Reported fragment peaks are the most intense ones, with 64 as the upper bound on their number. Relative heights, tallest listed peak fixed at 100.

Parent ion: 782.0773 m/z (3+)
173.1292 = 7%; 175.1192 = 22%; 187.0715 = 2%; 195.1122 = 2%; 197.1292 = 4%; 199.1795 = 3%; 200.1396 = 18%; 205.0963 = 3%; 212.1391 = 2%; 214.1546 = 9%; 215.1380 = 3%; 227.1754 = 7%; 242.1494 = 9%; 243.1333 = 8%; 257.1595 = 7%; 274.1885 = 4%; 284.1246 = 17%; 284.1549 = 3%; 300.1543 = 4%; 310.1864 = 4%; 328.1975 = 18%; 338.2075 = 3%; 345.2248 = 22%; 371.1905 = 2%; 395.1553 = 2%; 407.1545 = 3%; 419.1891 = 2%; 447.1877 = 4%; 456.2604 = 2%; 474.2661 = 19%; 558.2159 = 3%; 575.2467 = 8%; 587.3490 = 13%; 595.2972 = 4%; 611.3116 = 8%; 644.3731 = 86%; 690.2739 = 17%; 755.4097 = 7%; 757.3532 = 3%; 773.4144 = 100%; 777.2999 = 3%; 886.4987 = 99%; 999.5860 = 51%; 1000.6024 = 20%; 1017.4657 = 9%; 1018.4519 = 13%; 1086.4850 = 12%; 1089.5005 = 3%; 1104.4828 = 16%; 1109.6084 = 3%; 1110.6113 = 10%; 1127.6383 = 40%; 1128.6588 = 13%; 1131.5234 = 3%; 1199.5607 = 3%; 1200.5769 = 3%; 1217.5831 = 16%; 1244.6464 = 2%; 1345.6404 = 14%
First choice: AKQPGEYGADSIQILEGLEAVR - 0.99
Modified residues: none
Chemical formula: C102H166N28O35
Precursor mass error: +1.3 ppm
Cleavages seen: 15 of 21
Protein match: DNA gyrase subunit B (gyrB, A0AAJ5VBE1)
Measured neutral mass: 2343.210 Da
Order not shown by the fragments: A1-K2, P4-E6, Y7-D10
Peak identities:
- 175.1192: y1 +R
- 274.1885: y2 +V
- 345.2248: y3 +A
- 474.2661: y4 +E
- 587.3490: y5 +L
- 644.3731: y6 +G
- 773.4144: y7 +E
- 886.4987: y8 +L
- 999.5860: y9 +I
- 1127.6383: y10 +Q
- 200.1396: b2 +AK
- 328.1975: b3 +Q
- 611.3116: b6 +PGE
- 1017.4657: b10
- 1104.4828: b11 +S
- 1217.5831: b12 +I
- 1345.6404: b13 +Q
- 257.1595: y2-NH3
- 456.2604: y4-H2O
- 755.4097: y7-H2O
- 1110.6113: y10-NH3
- 310.1864: b3-H2O
- 757.3532: b7-NH3
- 1086.4850: b11-H2O
- 1199.5607: b12-H2O
- 187.0715: int. GE
- 199.1795: int. IL-CO
- 214.1546: int. IQ-CO
- 215.1380: int. LE-CO
- 227.1754: int. IL
- 242.1494: int. IQ
- 243.1333: int. LE
- 284.1246: int. PGE
- 300.1543: int. LEG
- 371.1905: int. GLEA
- 407.1545: int. GEYG
- 447.1877: int. PGEY
- 575.2467: int. PGEYGA

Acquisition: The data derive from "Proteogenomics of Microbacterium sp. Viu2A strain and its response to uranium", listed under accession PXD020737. The sample comes from Microbacterium sp. Sample details: strain: Viu2A. Digestion: trypsin. Recorded on Q Exactive HF.